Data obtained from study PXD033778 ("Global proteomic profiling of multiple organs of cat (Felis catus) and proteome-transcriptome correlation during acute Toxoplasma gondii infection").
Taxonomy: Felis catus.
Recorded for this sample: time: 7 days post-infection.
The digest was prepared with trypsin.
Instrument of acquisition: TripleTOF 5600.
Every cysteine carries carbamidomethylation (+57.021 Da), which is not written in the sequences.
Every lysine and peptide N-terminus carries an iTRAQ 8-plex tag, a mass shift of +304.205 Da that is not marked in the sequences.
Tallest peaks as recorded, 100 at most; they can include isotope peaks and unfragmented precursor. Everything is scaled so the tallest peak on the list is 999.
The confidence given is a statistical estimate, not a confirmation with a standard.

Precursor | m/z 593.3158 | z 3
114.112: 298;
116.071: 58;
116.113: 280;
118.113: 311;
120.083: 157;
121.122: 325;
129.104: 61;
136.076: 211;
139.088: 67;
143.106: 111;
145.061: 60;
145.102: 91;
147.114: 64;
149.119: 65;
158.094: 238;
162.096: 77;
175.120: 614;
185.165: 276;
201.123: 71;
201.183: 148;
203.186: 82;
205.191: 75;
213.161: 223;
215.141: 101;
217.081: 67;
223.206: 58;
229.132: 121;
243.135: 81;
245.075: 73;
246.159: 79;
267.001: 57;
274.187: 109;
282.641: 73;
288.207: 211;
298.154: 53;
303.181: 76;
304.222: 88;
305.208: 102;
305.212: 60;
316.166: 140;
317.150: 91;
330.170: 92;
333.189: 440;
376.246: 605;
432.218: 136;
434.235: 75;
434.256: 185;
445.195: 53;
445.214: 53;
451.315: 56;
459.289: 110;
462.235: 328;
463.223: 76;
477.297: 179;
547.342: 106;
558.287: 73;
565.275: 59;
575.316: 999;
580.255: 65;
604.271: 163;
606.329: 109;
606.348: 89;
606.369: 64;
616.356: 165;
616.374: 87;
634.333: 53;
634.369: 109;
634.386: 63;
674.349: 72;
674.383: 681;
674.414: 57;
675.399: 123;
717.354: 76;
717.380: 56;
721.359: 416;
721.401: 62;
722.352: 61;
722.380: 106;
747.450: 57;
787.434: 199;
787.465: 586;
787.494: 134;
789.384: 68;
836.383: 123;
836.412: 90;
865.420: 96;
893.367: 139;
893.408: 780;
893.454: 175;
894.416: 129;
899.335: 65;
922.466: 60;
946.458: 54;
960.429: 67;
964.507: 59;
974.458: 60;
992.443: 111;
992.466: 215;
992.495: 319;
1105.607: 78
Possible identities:
1. ATEDNGVLVLESAR	90%
Mods: only the fixed ones; Calculated mass: 1776.9524 Da; Bonds covered: 11 of 13; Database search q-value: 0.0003; Protein's organism: Felis catus; Order not fixed by the main ion series: N5-V7
Fragment ions: 114.112 is tag reporter, 116.113 is tag reporter, 118.113 is tag reporter, 121.122 is tag reporter, 158.094 is y1-NH3, 175.120 is y1, 185.165 is int. VL-CO, 213.161 is int. VL, 215.141 is int. LE-CO, 217.081 is int. ES, 229.132 is y2-NH3, 243.135 is int. LE, 245.075 is int. ED, 246.159 is y2, 305.212 is intact tag, 316.166 is y3-NH3, 333.189 is y3, 376.246 is b1, 459.289 is b2-H2O, 462.235 is y4, 477.297 is b2, 558.287 is y5-NH3, 575.316 is y5, 606.348 is b3, 674.383 is y6, 721.359 is b4, 787.465 is y7, 974.458 is b7-NH3